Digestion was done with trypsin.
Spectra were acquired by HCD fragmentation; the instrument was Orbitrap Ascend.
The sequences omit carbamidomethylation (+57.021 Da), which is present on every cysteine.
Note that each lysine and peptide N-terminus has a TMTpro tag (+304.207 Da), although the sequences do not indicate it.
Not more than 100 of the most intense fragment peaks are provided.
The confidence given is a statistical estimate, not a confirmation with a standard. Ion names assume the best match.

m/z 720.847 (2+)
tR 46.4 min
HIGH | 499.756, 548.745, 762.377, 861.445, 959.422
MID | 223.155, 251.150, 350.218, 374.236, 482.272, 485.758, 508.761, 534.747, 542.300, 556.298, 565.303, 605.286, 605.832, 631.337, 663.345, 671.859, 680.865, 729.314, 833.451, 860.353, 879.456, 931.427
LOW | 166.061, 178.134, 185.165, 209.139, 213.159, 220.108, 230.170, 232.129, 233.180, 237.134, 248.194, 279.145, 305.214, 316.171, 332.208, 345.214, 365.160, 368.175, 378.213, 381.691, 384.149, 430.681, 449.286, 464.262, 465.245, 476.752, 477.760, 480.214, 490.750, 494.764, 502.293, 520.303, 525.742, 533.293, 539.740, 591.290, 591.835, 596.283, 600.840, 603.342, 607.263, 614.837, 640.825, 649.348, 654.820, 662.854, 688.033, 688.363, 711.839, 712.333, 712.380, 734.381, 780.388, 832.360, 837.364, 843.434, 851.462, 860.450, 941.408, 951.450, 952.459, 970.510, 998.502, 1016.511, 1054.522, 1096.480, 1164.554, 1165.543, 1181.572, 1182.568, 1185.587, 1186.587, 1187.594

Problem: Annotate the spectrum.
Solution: internal LV-CO 185.165 | internal VH-CO 209.139 | internal LV 213.159 | internal HL-CO 223.155 | y2 232.129 | internal VH 237.134 | internal HL 251.150 | whole tag 305.214 | y3 345.214 | internal VHL 350.218 | internal MVH 368.175 | internal VHLV 449.286 | y4-H2O 464.262 | y4-NH3 465.245 | y4 482.272 | b6-H3PO4(2+) 499.756 | b2-H3PO4 502.293 | b6-H2O(2+) 539.740 | b6(2+) 548.745 | b7-H3PO4(2+) 556.298 | b7-H2O(2+) 596.283 | b7(2+) 605.286 | b8-H3PO4(2+) 605.832 | b3-H3PO4 631.337 | b8(2+) 654.820 | precursor-H3PO4(2+) 671.859 | precursor-H2O(2+) 711.839 | precursor-NH3(2+) 712.333 | y6 712.380 | b3 729.314 | b4-H3PO4 762.377 | a4 832.360 | b4 860.353 | b5-H3PO4 861.445 | a5 931.427 | b5-H2O 941.408 | y8-NH3 952.459 | b5 959.422 | b6-H3PO4 998.502 | b6 1096.480

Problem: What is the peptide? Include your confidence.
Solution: S(+79.97)QEMVHLVN
Certainty: 99%

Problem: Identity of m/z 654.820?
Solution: For m/z 654.820, the assignment is b8(2+): the first 8 residues (SQEMVHLV), charge 2+.

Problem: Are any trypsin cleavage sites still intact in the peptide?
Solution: None.

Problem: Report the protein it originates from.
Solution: CD44 antigen (CD44, P16070), residues 706 to 714.

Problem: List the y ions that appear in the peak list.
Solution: y2, y3, y4 and y6.